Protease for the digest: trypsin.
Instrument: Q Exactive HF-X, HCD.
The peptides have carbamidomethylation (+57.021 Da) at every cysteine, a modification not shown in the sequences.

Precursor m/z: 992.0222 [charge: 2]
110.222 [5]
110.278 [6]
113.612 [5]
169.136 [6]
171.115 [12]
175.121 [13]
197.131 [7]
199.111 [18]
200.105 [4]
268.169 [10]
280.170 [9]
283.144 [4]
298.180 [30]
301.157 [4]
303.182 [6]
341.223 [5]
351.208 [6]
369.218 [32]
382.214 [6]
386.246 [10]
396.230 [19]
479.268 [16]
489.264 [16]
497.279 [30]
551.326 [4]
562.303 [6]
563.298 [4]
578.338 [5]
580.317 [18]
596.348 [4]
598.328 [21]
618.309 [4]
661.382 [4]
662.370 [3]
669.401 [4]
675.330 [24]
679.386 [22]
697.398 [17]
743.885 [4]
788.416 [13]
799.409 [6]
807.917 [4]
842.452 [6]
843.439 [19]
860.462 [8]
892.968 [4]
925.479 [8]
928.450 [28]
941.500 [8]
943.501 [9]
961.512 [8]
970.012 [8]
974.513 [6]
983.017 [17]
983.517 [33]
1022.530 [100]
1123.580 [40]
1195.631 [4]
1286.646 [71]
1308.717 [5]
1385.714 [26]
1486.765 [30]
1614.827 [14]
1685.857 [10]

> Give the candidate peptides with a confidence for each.
TPVAQTVYTPHLGEWQR
Estimated confidence: firm
Also possible: none close

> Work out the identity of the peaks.
- 169.136: internal PV-CO
- 171.115: a2
- 175.121: y1
- 197.131: internal PV
- 199.111: b2
- 200.105: internal AQ
- 268.169: internal PVA
- 280.170: b3-H2O
- 283.144: internal AQT-H2O
- 298.180: b3
- 301.157: internal AQT
- 303.182: y2
- 341.223: a4
- 351.208: b4-H2O
- 369.218: b4
- 396.230: internal PVAQ
- 479.268: b5-H2O
- 489.264: y3
- 497.279: b5
- 580.317: b6-H2O
- 596.348: internal PVAQTV
- 598.328: b6
- 618.309: y4
- 669.401: a7
- 675.330: y5
- 679.386: b7-H2O
- 697.398: b7
- 743.885: y12^2
- 788.416: y6
- 799.409: y13-NH3^2
- 807.917: y13^2
- 842.452: b8-H2O
- 843.439: y14^2
- 860.462: b8
- 892.968: y15^2
- 925.479: y7
- 941.500: y16^2
- 943.501: b9-H2O
- 961.512: b9
- 983.017: precursor-H2O^2
- 983.517: precursor-NH3^2
- 1022.530: y8
- 1123.580: y9
- 1195.631: b11
- 1286.646: y10
- 1308.717: b12
- 1385.714: y11
- 1486.765: y12
- 1614.827: y13
- 1685.857: y14

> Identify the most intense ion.
At m/z 1022.530: y8, corresponding to the last 8 residues (PHLGEWQR), charge 1+.